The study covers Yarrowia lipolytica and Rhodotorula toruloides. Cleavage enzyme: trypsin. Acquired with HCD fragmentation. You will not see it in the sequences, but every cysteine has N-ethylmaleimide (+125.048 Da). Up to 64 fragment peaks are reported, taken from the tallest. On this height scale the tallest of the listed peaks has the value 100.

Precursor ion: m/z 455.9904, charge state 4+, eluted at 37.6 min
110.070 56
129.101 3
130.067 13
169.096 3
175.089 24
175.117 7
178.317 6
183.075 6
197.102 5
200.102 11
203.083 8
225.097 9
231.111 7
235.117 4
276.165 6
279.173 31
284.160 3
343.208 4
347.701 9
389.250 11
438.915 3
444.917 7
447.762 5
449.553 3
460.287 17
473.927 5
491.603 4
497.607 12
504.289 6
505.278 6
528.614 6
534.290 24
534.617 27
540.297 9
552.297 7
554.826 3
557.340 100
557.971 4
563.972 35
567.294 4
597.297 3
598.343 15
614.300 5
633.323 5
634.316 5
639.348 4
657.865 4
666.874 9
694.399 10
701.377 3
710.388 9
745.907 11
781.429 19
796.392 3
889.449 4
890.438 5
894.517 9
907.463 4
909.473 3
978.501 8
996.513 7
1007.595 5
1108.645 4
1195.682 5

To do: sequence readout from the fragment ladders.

Precursor neutral mass is 1819.932 Da (m/z 455.9904, charge state 4+).

y series | from C-terminus | start H2O + H+ (19.018):
y1 175.117: +156.099 = R
y2 276.165: +101.048 = T
y3 389.250: +113.085 = L/I
y4 460.287: +71.037 = A
y5 557.340: +97.053 = P
y6 694.399: +137.059 = H
y7 781.429: +87.030 = S
y8 894.517: +113.088 = L/I
y9 1007.595: +113.078 = L/I
y10 1108.645: +101.050 = T
y11 1195.682: +87.037 = S
Taking the last y ion from MH+ leaves 625.26 = an open gap

What the steps support is [625.26]STLLSHPALTR; they leave the rest open. Leu and Ile weigh the same, so both are written L.

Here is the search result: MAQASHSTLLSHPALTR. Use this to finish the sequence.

Gap 625.26 -> MAQASH (625.264)
The whole peptide comes to 1819.936 Da, against 1819.932 measured.

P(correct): 99%
Peak assignments:
Imm-H	110.070
int. PA	169.096
a2	175.089
y1	175.117
int. SH-CO	197.102
int. AQ	200.102
b2	203.083
int. SH	225.097
int. HP	235.117
y2	276.165
y5 2+	279.173
y6 2+	347.701
y3	389.250
y12 3+	444.917
y8 2+	447.762
y4	460.287
y13 3+	473.927
y14 3+	497.607
y15 3+	540.297
y10 2+	554.826
y5	557.340
y16 3+	563.972
y11 2+	598.343
y12-H2O 2+	657.865
y12 2+	666.874
y6	694.399
y13-H2O 2+	701.377
y13 2+	710.388
y14 2+	745.907
y7	781.429
y8	894.517
y9	1007.595
y10	1108.645
y11	1195.682